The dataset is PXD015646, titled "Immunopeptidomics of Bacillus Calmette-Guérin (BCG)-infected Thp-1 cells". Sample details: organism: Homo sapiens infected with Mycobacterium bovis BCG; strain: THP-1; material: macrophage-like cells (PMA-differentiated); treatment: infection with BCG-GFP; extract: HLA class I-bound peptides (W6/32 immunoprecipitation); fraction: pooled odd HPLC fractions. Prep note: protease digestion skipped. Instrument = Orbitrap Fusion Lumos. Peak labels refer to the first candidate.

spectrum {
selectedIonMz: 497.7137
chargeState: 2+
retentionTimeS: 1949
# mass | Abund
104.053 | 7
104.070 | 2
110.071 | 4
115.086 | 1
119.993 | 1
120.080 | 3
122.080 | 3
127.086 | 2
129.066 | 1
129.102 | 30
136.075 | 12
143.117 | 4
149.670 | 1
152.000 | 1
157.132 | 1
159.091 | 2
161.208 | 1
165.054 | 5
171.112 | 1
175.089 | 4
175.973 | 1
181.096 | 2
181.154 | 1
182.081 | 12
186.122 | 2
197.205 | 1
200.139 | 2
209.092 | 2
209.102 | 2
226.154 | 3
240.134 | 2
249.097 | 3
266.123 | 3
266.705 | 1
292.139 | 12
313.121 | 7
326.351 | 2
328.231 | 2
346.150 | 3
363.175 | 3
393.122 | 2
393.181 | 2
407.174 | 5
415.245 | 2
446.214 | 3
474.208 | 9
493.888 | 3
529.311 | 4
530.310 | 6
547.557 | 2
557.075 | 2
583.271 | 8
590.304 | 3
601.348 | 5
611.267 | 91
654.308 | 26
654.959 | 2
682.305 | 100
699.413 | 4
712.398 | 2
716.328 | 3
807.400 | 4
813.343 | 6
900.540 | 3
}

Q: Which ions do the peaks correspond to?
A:
ion	m/z
y(1)	182.08
y(2)	313.12
b(2)	209.09
b(3)	346.15
b(4)	474.21
b(5)	611.27
b(6)	682.31
b(7)	813.34
b(7)++	407.17
a(2)	181.10
a(4)	446.21
a(5)	583.27
a(6)	654.31
internal HA	209.10
internal HQ	266.12
internal PHQ	363.18
imm M	104.05
imm H	110.07
imm Y	136.08

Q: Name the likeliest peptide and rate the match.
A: [-17.0265]-QPHQHAMY, probability 99%

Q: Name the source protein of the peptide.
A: Insulin-degrading enzyme (IDE, P14735, Homo sapiens), residues 677 to 684.

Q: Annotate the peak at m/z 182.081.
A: The ion at m/z 182.081 is y(1), corresponding to the last residue (Y), charge 1+.

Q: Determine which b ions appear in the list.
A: b2, b3, b4, b5, b6 and b7.